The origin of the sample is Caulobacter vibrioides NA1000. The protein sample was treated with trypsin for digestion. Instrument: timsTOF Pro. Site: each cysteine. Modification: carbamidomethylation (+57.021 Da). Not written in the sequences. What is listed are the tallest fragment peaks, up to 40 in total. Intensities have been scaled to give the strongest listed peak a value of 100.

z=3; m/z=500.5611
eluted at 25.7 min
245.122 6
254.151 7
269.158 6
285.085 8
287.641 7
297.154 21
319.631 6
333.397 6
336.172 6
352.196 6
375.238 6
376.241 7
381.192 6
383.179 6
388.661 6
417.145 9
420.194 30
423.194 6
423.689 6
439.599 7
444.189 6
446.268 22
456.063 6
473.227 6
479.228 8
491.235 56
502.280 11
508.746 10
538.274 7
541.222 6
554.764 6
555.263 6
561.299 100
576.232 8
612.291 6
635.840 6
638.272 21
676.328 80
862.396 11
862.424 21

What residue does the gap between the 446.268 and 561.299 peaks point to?
Difference 115.031, in line with aspartate (D) (residue mass 115.027).

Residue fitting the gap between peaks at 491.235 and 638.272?
The spacing of 147.037 matches methionine (M) with oxidation, whose residue mass is 147.035.

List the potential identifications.
GHPGAAM(+15.99)WDDAISR
Estimated confidence: very strong, 99%
Also possible: nothing close

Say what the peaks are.
375.238 → y3
446.268 → y4
561.299 → y5
676.328 → y6
862.396 → y7
420.194 → b5
491.235 → b6
638.272 → b7
245.122 → y2-NH3
423.194 → y7-NH3^2
473.227 → b6-H2O
479.228 → parent-CH4SO^3
297.154 → int. PGAA
444.189 → int. PGAAM(+15.99)

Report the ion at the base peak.
The ion y5 accounts for m/z 561.299: the last 5 residues (DAISR), charge 1+.